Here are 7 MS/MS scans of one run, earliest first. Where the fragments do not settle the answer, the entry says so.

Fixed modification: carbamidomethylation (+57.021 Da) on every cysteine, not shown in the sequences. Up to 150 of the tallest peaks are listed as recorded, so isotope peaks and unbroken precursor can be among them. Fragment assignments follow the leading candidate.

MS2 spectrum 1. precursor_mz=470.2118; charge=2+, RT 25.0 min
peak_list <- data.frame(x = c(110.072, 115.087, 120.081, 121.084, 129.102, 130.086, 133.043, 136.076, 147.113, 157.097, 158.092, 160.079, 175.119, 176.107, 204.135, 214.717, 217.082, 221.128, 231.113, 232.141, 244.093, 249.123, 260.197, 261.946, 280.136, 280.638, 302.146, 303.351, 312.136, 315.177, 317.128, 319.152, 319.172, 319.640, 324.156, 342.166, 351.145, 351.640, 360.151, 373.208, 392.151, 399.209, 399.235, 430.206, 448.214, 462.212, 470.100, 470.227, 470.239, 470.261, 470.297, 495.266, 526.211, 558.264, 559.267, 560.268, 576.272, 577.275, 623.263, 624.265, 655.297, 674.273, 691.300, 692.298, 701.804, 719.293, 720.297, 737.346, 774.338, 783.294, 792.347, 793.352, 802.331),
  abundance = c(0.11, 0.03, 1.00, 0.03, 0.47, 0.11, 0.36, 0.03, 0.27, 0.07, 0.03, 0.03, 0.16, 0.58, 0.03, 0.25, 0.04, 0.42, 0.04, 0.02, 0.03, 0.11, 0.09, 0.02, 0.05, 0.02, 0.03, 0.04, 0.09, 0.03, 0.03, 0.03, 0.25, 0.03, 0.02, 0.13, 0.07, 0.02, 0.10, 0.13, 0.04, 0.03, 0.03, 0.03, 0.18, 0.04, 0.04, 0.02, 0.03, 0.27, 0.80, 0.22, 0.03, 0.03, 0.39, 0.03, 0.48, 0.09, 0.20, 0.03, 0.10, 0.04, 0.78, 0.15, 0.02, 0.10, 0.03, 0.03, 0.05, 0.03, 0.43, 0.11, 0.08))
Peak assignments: [(120.081, "immonium F"), (691.300, "y6"), (576.272, "y5"), (792.347, "y7"), (221.128, "a2"), (319.172, "y3"), (448.214, "y4"), (175.119, "y1"), (692.298, "y6 M+1"), (249.123, "b2"), (793.352, "y7 M+1"), (577.275, "y5 M+1"), (774.338, "y7-H2O"), (217.082, "internal TD"), (231.113, "b2-H2O"), (674.273, "y6-NH3"), (121.084, "immonium F M+1"), (430.206, "y4-H2O"), (158.092, "y1-NH3"), (302.146, "y3-NH3"), (558.264, "y5-H2O"), (244.093, "internal DQ"), (232.141, "y2")]
Assignment: FTDQESGR
Confidence: very high, 99%
Calculated mass: 938.4094 Da

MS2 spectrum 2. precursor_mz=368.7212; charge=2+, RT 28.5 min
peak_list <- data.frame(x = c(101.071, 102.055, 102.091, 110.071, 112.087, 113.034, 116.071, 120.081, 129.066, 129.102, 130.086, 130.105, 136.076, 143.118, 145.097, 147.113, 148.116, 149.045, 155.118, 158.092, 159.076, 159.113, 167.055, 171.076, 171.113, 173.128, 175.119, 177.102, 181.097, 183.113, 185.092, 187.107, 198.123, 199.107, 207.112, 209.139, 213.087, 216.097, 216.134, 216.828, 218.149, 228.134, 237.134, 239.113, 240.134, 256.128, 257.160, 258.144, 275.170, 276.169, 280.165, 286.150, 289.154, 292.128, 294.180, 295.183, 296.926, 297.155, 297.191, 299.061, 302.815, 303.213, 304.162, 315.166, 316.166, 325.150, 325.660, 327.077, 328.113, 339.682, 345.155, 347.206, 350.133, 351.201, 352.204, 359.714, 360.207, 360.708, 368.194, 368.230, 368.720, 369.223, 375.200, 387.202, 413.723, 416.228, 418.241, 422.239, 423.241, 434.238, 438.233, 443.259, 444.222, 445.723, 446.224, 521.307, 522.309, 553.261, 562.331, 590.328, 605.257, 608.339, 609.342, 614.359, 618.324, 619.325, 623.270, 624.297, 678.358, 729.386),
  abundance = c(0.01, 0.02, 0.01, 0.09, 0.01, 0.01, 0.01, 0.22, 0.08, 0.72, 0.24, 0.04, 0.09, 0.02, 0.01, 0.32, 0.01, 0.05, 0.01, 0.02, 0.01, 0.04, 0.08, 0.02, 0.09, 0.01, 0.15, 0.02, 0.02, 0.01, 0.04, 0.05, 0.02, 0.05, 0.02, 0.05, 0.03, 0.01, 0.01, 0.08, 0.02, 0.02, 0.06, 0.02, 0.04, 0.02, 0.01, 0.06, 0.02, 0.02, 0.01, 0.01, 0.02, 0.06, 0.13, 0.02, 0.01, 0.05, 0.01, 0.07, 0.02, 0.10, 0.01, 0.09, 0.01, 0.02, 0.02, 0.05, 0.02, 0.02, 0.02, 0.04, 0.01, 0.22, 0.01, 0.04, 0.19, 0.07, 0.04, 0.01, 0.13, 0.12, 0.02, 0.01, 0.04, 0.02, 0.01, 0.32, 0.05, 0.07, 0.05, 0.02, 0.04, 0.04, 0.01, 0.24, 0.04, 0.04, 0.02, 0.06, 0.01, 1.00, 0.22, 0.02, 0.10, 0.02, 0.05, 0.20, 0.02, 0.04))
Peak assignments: [(608.339, "y6"), (129.102, "y1-H2O"), (422.239, "y4"), (147.113, "y1"), (521.307, "y5"), (130.086, "y1-NH3"), (609.342, "y6 M+1"), (120.081, "immonium F"), (351.201, "y3"), (360.207, "precursor-NH3++"), (294.180, "y2"), (368.720, "precursor++"), (369.223, "precursor++ M+1"), (171.113, "internal VA"), (315.166, "internal SVAG"), (129.066, "internal AG"), (360.708, "precursor-NH3++ M+1"), (590.328, "b6"), (258.144, "internal SVA"), (199.107, "b2-NH3"), (187.107, "internal SV"), (423.241, "y4 M+1"), (240.134, "internal SVA-H2O"), (522.309, "y5 M+1"), (159.113, "internal SV-CO"), (359.714, "precursor-H2O++"), (130.105, "y1-H2O M+1"), (375.200, "internal VAGF"), (562.331, "a6"), (276.169, "y2-H2O"), (443.259, "b5"), (295.183, "y2 M+1"), (143.118, "internal VA-CO"), (228.134, "internal VAG"), (198.123, "b2-H2O"), (297.191, "b3-H2O"), (101.071, "internal AG-CO"), (148.116, "y1 M+1"), (352.204, "y3 M+1"), (216.134, "b2")]
Assignment: KSVAGFK
Confidence: high, 95%
Calculated mass: 735.4279 Da

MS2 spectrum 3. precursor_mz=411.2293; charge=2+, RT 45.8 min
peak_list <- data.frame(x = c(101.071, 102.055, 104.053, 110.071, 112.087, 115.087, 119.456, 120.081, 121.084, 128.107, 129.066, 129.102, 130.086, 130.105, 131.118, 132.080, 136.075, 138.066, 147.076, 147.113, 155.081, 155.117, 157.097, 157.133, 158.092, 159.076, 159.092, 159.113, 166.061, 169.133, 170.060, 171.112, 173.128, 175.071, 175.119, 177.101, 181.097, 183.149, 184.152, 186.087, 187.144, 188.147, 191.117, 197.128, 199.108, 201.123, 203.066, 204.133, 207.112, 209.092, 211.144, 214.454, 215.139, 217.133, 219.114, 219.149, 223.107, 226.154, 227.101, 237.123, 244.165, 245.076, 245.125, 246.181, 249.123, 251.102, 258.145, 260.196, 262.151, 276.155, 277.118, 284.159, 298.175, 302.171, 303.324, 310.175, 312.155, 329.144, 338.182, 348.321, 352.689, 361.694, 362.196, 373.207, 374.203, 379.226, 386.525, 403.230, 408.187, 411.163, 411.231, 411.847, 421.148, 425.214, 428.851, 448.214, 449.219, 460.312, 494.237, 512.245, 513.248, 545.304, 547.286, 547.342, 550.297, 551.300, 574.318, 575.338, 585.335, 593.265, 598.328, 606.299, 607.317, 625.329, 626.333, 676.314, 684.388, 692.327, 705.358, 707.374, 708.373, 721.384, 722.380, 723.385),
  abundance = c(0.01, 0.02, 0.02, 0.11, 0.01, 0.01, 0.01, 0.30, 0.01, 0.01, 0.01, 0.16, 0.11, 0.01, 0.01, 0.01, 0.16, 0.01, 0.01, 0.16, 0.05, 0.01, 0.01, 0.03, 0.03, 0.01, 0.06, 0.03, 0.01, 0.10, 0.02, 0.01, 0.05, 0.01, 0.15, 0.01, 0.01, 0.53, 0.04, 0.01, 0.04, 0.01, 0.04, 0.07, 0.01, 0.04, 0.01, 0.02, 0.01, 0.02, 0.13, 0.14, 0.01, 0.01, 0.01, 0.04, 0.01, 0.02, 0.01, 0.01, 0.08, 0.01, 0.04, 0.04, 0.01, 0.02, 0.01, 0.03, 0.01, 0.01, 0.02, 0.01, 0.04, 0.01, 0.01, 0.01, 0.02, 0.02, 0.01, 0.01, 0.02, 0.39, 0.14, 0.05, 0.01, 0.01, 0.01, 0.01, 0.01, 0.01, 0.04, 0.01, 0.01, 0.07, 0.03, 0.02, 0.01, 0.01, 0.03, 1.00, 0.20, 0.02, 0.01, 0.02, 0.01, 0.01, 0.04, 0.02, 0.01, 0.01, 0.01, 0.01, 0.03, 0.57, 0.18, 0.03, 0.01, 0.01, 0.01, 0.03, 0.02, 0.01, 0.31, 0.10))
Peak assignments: [(512.245, "y4"), (625.329, "y5"), (183.149, "internal PI-CO"), (361.694, "y6++"), (722.380, "y6"), (513.248, "y4 M+1"), (626.333, "y5 M+1"), (136.075, "immonium Y"), (175.119, "y1"), (362.196, "y6++ M+1"), (211.144, "internal PI"), (723.385, "y6 M+1"), (169.133, "a2"), (197.128, "b2"), (425.214, "y3"), (173.128, "internal IS-CO"), (201.123, "internal IS"), (245.125, "y2-NH3"), (298.175, "internal PIS"), (411.231, "precursor++"), (184.152, "internal PI-CO M+1"), (607.317, "y5-H2O"), (158.092, "y1-NH3"), (494.237, "y4-H2O"), (352.689, "y6-H2O++"), (251.102, "internal SY"), (262.151, "y2"), (408.187, "y3-NH3"), (112.087, "immonium R-NH3"), (223.107, "internal SY-CO"), (705.358, "y6-NH3")]
Assignment: VPISYSR
Confidence: high, 95%
Calculated mass: 820.4443 Da

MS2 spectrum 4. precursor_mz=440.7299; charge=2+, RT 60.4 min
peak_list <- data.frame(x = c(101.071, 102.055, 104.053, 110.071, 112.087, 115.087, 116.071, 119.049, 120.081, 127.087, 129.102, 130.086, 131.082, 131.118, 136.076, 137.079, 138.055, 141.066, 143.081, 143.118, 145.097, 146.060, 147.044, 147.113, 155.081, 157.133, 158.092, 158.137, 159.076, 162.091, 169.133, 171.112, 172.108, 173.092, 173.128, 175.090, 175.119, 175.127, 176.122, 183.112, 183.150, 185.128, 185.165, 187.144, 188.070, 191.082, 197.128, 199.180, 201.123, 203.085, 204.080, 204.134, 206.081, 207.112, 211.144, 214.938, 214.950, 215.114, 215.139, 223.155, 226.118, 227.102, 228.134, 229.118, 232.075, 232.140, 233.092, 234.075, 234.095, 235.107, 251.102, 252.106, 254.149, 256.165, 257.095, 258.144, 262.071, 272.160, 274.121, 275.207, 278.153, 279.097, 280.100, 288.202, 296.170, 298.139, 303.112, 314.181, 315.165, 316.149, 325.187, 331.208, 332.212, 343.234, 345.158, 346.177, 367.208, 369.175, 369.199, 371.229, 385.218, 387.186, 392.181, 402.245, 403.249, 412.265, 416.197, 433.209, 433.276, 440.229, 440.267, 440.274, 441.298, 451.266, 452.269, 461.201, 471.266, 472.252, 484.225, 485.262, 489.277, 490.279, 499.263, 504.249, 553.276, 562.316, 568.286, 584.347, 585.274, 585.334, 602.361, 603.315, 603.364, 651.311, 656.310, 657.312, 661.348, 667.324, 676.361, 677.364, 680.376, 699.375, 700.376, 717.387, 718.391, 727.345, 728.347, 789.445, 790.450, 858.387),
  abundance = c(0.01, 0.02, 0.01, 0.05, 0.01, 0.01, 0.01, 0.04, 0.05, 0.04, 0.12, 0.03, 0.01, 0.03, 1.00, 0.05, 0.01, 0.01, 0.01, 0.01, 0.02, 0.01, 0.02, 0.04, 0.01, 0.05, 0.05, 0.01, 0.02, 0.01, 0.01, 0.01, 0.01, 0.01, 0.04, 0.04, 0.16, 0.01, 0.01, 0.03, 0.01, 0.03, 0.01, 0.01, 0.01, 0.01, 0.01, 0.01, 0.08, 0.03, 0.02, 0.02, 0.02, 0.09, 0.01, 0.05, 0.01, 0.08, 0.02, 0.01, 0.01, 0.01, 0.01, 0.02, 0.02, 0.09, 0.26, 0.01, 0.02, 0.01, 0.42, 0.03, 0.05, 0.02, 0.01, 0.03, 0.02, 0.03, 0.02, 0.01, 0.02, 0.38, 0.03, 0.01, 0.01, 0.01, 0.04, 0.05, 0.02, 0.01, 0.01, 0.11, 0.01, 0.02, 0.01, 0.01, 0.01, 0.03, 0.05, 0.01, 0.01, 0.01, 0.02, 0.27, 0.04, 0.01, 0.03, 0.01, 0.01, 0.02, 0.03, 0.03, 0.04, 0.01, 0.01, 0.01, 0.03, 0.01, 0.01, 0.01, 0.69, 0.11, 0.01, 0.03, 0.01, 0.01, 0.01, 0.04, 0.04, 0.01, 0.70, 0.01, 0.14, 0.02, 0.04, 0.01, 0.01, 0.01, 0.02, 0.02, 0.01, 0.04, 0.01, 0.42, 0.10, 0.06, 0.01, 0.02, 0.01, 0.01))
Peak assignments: [(136.076, "immonium Y"), (602.361, "y6"), (489.277, "y5"), (251.102, "a2"), (717.387, "y7"), (279.097, "b2"), (402.245, "y4"), (175.119, "y1"), (603.364, "y6 M+1"), (331.208, "y3"), (490.279, "y5 M+1"), (718.391, "y7 M+1"), (232.140, "y2"), (201.123, "internal LS"), (215.114, "y2-NH3"), (314.181, "y3-NH3"), (137.079, "immonium Y M+1"), (254.149, "internal LSA-H2O"), (158.092, "y1-NH3"), (173.128, "internal LS-CO"), (403.249, "y4 M+1"), (699.375, "y7-H2O"), (584.347, "y6-H2O"), (183.112, "internal LS-H2O"), (471.266, "y5-H2O"), (252.106, "a2 M+1"), (280.100, "b2 M+1"), (258.144, "internal SAV"), (272.160, "internal LSA"), (229.118, "internal DL"), (392.181, "b3"), (159.076, "internal SA"), (315.165, "internal SAVG"), (385.218, "y4-NH3"), (112.087, "immonium R-NH3"), (316.149, "internal DLS"), (143.118, "internal AV-CO"), (387.186, "internal DLSA"), (332.212, "y3 M+1"), (472.252, "y5-NH3"), (141.066, "internal SA-H2O"), (176.122, "y1 M+1"), (298.139, "internal DLS-H2O"), (585.334, "y6-NH3"), (131.082, "internal SA-CO"), (228.134, "internal AVG"), (700.376, "y7-H2O M+1"), (371.229, "internal LSAV"), (461.201, "b4-H2O"), (171.112, "internal AV")]
Assignment: YDLSAVGR
Confidence: very high, 98%
Calculated mass: 879.4450 Da

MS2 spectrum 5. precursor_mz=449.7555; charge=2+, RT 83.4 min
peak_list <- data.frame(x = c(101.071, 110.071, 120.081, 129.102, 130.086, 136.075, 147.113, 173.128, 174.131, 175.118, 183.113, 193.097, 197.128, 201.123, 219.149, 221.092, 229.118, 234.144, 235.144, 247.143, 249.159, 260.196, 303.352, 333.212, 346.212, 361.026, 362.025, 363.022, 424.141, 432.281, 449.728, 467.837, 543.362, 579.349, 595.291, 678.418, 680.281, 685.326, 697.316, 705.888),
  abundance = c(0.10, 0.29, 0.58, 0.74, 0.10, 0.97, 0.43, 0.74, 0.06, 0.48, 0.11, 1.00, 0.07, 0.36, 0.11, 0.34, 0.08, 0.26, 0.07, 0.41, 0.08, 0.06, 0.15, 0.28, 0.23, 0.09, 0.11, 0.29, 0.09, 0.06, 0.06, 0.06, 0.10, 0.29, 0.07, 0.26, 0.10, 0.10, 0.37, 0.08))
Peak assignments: [(193.097, "a2"), (136.075, "immonium Y"), (129.102, "y1-H2O"), (120.081, "immonium F"), (147.113, "y1"), (247.143, "internal VF"), (221.092, "b2"), (579.349, "y5"), (333.212, "y3"), (678.418, "y6"), (234.144, "y2"), (346.212, "internal VFV"), (219.149, "internal VF-CO"), (130.086, "y1-NH3"), (432.281, "y4")]
Assignment: GYVFVVSK
Confidence: high, 95%
Calculated mass: 897.4960 Da

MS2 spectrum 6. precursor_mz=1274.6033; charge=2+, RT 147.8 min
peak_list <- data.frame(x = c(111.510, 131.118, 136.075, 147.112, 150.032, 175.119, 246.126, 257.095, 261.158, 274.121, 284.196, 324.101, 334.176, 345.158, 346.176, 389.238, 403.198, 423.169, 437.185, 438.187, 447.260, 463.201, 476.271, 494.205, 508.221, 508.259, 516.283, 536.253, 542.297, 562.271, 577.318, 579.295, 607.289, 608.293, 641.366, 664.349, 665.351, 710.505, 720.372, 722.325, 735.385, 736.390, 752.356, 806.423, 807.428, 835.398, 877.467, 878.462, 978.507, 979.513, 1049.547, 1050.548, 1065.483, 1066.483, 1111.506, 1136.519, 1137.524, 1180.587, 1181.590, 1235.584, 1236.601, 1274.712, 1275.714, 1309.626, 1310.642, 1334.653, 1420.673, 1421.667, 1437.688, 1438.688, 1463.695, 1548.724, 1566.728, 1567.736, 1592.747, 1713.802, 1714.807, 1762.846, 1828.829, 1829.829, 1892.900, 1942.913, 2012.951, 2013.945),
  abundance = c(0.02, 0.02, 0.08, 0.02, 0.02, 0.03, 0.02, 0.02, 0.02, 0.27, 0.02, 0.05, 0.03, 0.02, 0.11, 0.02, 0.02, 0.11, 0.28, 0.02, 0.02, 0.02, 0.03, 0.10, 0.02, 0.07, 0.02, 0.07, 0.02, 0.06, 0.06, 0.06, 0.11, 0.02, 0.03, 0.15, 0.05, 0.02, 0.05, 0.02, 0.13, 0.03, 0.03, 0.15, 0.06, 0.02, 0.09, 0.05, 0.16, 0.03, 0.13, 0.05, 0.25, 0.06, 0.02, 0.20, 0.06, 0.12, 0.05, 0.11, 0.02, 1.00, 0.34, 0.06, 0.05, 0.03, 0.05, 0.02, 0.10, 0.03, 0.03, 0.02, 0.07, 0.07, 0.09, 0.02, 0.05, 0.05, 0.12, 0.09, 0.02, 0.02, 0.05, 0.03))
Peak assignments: no ion series assigned
Assignment: unknown

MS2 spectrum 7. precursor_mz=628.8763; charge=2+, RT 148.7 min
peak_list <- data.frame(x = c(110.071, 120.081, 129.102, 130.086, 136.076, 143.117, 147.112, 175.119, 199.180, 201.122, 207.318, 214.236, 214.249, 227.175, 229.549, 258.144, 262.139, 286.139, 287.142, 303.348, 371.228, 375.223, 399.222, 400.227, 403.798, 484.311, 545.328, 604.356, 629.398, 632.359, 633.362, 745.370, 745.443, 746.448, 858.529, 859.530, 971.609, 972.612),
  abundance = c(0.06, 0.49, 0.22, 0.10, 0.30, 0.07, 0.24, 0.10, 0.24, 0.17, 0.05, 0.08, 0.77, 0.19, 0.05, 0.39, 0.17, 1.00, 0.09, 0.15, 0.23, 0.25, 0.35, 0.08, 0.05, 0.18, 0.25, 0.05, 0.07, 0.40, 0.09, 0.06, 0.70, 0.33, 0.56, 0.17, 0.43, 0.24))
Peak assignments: [(286.139, "b3"), (745.443, "y7"), (858.529, "y8"), (971.609, "y9"), (632.359, "y6"), (258.144, "a3"), (399.222, "b4"), (746.448, "y7 M+1"), (375.223, "y3"), (545.328, "y5"), (147.112, "y1"), (199.180, "internal IL-CO"), (972.612, "y9 M+1"), (371.228, "a4"), (129.102, "y1-H2O"), (227.175, "internal IL"), (262.139, "y2"), (859.530, "y8 M+1"), (201.122, "internal LS"), (130.086, "y1-NH3"), (633.362, "y6 M+1"), (287.142, "b3 M+1"), (400.227, "b4 M+1")]
Assignment: DGILILSGILDK
Confidence: very high, 99%
Calculated mass: 1255.7388 Da

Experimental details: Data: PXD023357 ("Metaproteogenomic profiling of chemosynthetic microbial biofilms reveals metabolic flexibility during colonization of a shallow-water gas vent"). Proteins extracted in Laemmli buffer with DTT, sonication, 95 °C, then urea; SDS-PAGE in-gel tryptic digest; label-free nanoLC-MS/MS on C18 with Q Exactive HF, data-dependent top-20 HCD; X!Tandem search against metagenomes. Sample details: organism: microbial mat metagenome (Epsilon- and Gammaproteobacteria); material: filamentous microbial biofilm; setting: shallow-water marine gas vent, about 3 m depth; extract: total protein, Laemmli buffer and urea, in-gel trypsin digest; method: label-free nanoLC-MS/MS, C18, Q Exactive HF, data-dependent acquisition. Protease used: trypsin.